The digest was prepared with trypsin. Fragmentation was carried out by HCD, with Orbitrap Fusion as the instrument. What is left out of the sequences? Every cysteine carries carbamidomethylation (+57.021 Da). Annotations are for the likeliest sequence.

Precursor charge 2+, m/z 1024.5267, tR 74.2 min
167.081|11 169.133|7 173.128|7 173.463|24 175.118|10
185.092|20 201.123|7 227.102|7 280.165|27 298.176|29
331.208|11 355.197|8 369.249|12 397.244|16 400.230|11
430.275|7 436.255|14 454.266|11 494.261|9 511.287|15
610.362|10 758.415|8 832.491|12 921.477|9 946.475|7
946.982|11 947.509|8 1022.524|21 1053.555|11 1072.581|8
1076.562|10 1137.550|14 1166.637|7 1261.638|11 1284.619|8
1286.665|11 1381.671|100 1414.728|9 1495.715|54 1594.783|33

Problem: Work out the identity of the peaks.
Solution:
internal PS-H2O: 167.081
internal SI-CO: 173.128
y1: 175.118
internal PS: 185.092
internal SI: 201.123
internal PSI-H2O: 280.165
internal PSI: 298.176
y3: 331.208
internal VPSI: 397.244
y4: 430.275
b5-H2O: 436.255
b5: 454.266
internal PSIVN: 511.287
y7: 758.415
y8: 921.477
y17^2: 946.475
y17^2 isotope: 946.982
y9: 1022.524
y10: 1137.550
y11: 1284.619
y12: 1381.671
y13: 1495.715
y14: 1594.783

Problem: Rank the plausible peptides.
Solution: GVPSIVNPFDTYAQEVGVR
Certainty: very high, 99%
Not ruled out: none

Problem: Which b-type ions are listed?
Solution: b5.

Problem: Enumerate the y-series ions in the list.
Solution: y1, y3, y4, y7, y8, y9, y10, y11, y12, y13, y14 and y17.

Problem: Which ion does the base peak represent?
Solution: The ion at m/z 1381.671 is y12, corresponding to the last 12 residues (PFDTYAQEVGVR), charge 1+.